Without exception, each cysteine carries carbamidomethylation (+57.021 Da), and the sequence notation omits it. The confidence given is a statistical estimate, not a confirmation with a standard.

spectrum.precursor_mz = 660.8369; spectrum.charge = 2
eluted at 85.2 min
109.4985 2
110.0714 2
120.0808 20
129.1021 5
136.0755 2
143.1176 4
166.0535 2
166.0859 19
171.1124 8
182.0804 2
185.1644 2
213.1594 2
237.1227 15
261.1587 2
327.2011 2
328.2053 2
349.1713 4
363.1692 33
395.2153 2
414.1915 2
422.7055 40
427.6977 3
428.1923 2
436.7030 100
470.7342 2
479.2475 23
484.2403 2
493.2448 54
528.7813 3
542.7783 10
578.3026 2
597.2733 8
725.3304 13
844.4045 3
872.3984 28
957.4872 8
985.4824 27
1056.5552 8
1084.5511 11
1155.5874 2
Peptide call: RTHSDQFLVAF
Conf.: high
Modified residues: none
Chemical formula: C60H89N17O17
Neutral mass: 1319.659 Da
Residues the ladder does not order: R1-H3, S4-D5
Interpreted peaks:
| m/z | ion |
|---|---|
| 110.0714 | H immonium |
| 120.0808 | F immonium |
| 143.1176 | internal VA-CO |
| 166.0859 | y1 |
| 171.1124 | internal VA |
| 185.1644 | internal LV-CO |
| 213.1594 | internal LV |
| 237.1227 | y2 |
| 261.1587 | internal FL |
| 363.1692 | b6++ |
| 395.2153 | b3 |
| 427.6977 | b7-H2O++ |
| 428.1923 | b7-NH3++ |
| 436.7030 | b7++ |
| 484.2403 | b8-H2O++ |
| 493.2448 | b8++ |
| 542.7783 | b9++ |
| 578.3026 | b10++ |
| 597.2733 | b5 |
| 725.3304 | b6 |
| 844.4045 | a7 |
| 872.3984 | b7 |
| 957.4872 | a8 |
| 985.4824 | b8 |
| 1056.5552 | a9 |
| 1084.5511 | b9 |
| 1155.5874 | b10 |

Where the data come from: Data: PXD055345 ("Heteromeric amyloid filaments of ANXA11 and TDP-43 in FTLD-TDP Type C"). Material from Homo sapiens was analysed. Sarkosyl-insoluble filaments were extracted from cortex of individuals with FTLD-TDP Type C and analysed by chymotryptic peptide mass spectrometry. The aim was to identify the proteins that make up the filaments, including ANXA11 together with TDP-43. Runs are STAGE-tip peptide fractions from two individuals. Peptides were produced with chymotrypsin as the protease. Instrument: Q Exactive Plus, HCD.